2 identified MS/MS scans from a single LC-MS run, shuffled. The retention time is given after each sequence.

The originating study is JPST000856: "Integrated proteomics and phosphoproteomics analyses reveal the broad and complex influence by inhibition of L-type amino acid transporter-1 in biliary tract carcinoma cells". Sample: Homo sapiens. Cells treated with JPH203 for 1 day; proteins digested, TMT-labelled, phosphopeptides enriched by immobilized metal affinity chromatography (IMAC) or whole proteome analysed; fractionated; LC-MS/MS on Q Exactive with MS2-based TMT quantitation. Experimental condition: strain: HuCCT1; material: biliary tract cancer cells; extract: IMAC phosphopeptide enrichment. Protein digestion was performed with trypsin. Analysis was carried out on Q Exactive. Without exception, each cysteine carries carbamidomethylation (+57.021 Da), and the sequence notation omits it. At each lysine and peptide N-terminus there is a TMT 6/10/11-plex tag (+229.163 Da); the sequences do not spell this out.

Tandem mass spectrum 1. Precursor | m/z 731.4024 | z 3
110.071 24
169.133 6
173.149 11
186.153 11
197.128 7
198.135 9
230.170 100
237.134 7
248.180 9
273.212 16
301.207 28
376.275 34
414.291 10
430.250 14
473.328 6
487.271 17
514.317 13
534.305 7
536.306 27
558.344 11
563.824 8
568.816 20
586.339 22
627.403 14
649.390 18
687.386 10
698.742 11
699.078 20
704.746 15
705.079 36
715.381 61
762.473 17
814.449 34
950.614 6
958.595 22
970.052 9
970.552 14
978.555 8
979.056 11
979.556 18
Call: AEGVEVPRS[+79.9663]PVLLCK
Confidence: secure
Could also be: none
Explained peaks:
tag ion: 230.170
b5: 715.381
b6: 814.449
y1: 376.275
b1: 301.207
y2: 536.306
y6: 958.595
b4: 586.339
precursor-H3PO4(3+)+i: 699.078
b9-H3PO4(2+): 568.816
y3: 649.390
b3: 487.271
y4: 762.473
a1: 273.212
b2: 430.250
a4: 558.344
precursor-H3PO4(3+): 698.742
a5: 687.386
b8(2+): 534.305
int VP: 197.128
int VP-CO: 169.133
RT (min): 74.0

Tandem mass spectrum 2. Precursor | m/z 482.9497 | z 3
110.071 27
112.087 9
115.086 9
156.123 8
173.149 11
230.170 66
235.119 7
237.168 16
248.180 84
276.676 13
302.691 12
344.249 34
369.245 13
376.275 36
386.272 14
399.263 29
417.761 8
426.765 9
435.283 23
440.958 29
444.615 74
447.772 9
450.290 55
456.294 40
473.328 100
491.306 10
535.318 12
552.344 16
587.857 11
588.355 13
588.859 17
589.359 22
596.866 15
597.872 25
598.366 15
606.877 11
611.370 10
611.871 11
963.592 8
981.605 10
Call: RPS[+79.9663]PARPK
Confidence: secure
Could also be: none
Explained peaks:
y2: 473.328
tag ion: 230.170
precursor-H3PO4(3+): 450.290
y1: 376.275
y5(2+): 399.263
y2(2+): 237.168
b3-H3PO4: 552.344
b1: 386.272
b3-H3PO4(2+): 276.676
imm R-NH3: 112.087
y7-H3PO4: 963.592
RT (min): 33.0